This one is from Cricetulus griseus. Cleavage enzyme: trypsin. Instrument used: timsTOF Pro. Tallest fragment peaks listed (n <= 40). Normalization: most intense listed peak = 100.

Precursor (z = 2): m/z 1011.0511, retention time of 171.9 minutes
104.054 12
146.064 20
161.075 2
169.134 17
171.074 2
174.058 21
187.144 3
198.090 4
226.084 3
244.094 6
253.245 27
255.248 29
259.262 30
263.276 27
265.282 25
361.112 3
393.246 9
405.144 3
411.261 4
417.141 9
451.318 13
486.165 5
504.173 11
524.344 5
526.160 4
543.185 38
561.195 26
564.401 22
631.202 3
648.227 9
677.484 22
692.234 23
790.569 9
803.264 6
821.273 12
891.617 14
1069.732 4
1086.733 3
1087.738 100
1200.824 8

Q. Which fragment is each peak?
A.
* 451.318 = y1 +K(+304.21)
* 564.401 = y2 +I
* 677.484 = y3 +I
* 790.569 = y4 +L
* 891.617 = y5 +T
* 1087.738 = y7 +PV
* 1200.824 = y8 +I
* 174.058 = b1 +(+42.01)-M
* 417.141 = b3 +DQ
* 504.173 = b4 +S
* 561.195 = b5 +G
* 692.234 = b6 +M
* 821.273 = b7 +E
* 1069.732 = y7-18
* 486.165 = b4-18
* 543.185 = b5-18
* 803.264 = b7-18
* 146.064 = a1
* 244.094 = DQ internal
* 405.144 = SGME internal
* 411.261 = IPVT internal
* 524.344 = PVTLI internal
* 104.054 = imm M

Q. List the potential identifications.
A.
* (+42.01)-MDQSGMEIPVTLIIK(+304.21), 0.99

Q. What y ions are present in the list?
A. y1, y2, y3, y4, y5, y7 and y8.

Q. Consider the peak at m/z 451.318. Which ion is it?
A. You are looking at y1 at m/z 451.318, which corresponds to the last residue (K), charge 1+.